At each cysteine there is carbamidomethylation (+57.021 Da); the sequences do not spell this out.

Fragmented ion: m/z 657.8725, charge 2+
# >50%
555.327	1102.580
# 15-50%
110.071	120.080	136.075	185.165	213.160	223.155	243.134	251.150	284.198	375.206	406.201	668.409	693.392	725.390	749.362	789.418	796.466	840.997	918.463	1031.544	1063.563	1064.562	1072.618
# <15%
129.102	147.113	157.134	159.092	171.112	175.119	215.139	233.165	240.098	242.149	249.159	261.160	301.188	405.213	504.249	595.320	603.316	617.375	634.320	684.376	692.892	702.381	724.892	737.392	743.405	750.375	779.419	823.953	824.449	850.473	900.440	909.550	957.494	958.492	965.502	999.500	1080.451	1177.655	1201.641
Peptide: LVALESVVEPMK (prob. 99%)
Molecular formula: C59H103N13O18S | Calculated mass: 1313.7265 Da | Explained intensity: 31% | Bond coverage: 10 of 11 | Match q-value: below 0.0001 | Taxon: Toxoplasma gondii | Observed mass: 1313.730 Da
Assigned peaks:
- y1-H2O, 129.102
- y1, 147.113
- a2, 185.165
- b2, 213.160
- b3, 284.198
- y3, 375.206
- y4, 504.249
- y5, 603.316
- y6-H2O, 684.376
- y6, 702.381
- y7, 789.418
- y8, 918.463
- y9, 1031.544
- y10, 1102.580
- y11, 1201.641

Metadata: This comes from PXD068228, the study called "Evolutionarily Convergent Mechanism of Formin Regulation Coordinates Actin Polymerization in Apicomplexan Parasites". The sample derives from Toxoplasma gondii ME49. Cleavage enzyme: trypsin. Run on Orbitrap Eclipse.